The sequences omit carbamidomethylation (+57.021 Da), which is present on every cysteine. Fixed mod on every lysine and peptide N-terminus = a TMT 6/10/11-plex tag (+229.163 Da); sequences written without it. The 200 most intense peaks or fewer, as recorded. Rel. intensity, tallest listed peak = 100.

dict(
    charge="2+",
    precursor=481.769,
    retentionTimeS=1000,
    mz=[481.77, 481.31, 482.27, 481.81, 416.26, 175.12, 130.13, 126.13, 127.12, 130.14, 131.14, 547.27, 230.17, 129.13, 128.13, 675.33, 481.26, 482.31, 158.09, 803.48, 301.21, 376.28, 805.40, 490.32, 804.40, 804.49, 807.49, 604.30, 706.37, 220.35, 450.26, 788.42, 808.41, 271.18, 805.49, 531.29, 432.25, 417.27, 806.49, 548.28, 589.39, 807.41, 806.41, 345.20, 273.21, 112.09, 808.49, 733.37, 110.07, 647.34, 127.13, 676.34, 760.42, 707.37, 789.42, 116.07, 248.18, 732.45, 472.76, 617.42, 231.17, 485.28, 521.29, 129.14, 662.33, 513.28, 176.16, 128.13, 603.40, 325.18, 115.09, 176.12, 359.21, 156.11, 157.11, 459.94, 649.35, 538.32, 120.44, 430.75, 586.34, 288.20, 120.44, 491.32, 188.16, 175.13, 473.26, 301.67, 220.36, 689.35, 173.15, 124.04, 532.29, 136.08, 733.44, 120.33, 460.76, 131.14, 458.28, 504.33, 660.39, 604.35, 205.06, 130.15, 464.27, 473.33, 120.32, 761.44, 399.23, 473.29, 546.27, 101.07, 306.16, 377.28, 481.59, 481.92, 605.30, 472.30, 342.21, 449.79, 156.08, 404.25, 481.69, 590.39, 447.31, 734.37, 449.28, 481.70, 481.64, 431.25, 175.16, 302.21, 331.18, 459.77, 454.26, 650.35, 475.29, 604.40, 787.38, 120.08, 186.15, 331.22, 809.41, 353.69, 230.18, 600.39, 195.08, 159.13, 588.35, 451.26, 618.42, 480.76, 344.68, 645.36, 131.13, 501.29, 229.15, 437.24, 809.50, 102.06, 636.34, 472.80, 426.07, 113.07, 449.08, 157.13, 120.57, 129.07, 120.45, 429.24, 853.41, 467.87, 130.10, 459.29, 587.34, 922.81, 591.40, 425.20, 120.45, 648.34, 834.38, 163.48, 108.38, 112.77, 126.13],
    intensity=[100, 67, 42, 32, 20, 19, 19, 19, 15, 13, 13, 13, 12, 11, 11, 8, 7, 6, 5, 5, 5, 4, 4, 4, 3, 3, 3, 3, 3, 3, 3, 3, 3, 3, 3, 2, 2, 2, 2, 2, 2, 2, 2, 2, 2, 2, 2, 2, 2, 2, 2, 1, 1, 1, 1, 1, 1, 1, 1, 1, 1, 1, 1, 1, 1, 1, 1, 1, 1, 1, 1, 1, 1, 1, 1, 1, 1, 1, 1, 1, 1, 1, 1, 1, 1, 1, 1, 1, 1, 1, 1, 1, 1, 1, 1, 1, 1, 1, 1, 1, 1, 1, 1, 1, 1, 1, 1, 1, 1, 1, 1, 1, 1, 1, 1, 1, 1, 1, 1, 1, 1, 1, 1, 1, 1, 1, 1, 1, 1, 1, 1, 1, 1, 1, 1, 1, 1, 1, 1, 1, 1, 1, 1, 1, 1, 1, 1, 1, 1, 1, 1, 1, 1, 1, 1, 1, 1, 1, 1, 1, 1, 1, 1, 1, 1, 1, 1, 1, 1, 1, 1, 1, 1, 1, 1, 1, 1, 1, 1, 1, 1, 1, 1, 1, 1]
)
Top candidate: AMN(deam)GALR, 0.99
PTMs: deamidation on N3
Molecular formula: C37[13C]4H72N11[15N]O12S
Calculated mass: 961.5218 Da
Share of listed intensity explained: 61%
Bonds covered: 6 of 6
Protein: 3-oxoacyl-[acyl-carrier-protein] synthase 2 (fabF, A0A6P1ZNP1)
Measured neutral mass: 961.523 Da
Order not shown by the fragments: none
Peak annotations: GA-CO internal at 101.07, imm. R-NH3 at 112.09, tag reporter at 126.13, tag reporter at 126.13, tag reporter at 127.12, tag reporter at 127.13, tag reporter at 128.13, tag reporter at 128.13, GA internal at 129.07, tag reporter at 129.13, tag reporter at 129.14, tag reporter at 130.13, tag reporter at 130.14, tag reporter at 130.15, tag reporter at 131.13, tag reporter at 131.14, tag reporter at 131.14, y1-H2O at 157.11, y1-NH3 at 158.09, y1 at 175.12, y1 iso1 at 176.12, tag ion at 230.17, tag ion iso1 at 231.17, y2-NH3 at 271.18, a1 at 273.21, y2 at 288.20, b1 at 301.21, b1 iso1 at 302.21, y3-NH3 at 342.21, y4-NH3 at 399.23, a2 at 404.25, y4 at 416.26, y4 iso1 at 417.27, b2 at 432.25, precursor-H2O++ at 472.76, precursor-H2O++ iso1 at 473.26, precursor++ at 481.77, precursor++ iso1 at 482.27, y5 at 531.29, y5 iso1 at 532.29, b3 at 547.27, b3 iso1 at 548.28, b4 at 604.30, b4 iso1 at 605.30, a5 at 647.34, a5 iso1 at 648.34, y6 at 662.33, b5 at 675.33, b5 iso1 at 676.34, a6 at 760.42, b6 at 788.42, b6 iso1 at 789.42

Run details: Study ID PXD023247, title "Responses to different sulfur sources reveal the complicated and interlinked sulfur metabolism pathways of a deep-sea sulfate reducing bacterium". The analysed material came from Oceanidesulfovibrio marinus. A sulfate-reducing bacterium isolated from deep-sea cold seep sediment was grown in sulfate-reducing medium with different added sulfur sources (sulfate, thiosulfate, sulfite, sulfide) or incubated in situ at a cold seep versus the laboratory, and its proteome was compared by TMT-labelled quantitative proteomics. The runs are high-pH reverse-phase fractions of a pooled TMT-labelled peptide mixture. Experimental condition: run type: fraction series; strain: CS1; material: cells. The proteins had been digested by trypsin. Mass spectrometer: Q Exactive Plus. Fragmentation method: HCD.